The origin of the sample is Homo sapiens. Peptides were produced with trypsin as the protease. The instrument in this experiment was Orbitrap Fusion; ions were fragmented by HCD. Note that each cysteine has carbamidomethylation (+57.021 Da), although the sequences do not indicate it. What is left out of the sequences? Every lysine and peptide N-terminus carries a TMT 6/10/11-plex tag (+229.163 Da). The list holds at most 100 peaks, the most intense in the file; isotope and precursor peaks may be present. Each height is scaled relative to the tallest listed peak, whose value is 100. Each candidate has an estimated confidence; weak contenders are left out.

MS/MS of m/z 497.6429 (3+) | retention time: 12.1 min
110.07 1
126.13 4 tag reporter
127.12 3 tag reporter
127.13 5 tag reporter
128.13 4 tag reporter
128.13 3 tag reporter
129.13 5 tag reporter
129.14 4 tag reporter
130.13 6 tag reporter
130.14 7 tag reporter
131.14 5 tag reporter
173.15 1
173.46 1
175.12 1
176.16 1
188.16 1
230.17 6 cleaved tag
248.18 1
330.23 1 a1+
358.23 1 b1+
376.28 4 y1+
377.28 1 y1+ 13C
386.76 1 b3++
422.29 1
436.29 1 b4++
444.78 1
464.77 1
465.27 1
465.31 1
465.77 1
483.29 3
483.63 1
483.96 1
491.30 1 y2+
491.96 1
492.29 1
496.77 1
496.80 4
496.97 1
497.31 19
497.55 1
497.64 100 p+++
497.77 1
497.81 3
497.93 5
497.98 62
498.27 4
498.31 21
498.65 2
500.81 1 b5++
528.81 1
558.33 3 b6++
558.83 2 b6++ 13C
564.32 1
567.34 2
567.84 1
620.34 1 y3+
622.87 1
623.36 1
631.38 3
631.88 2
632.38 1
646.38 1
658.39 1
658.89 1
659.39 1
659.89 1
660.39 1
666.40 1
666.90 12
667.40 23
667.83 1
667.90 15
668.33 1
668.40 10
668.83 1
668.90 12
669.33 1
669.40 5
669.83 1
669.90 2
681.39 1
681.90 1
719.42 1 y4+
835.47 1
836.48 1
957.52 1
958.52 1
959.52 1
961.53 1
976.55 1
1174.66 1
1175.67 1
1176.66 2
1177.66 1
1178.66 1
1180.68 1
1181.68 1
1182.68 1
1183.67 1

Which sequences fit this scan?
QGKVEDK
Reliability: confident, 98%

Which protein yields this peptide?
Toll-interacting protein (TOLLIP, Q9H0E2), residues 144 to 150.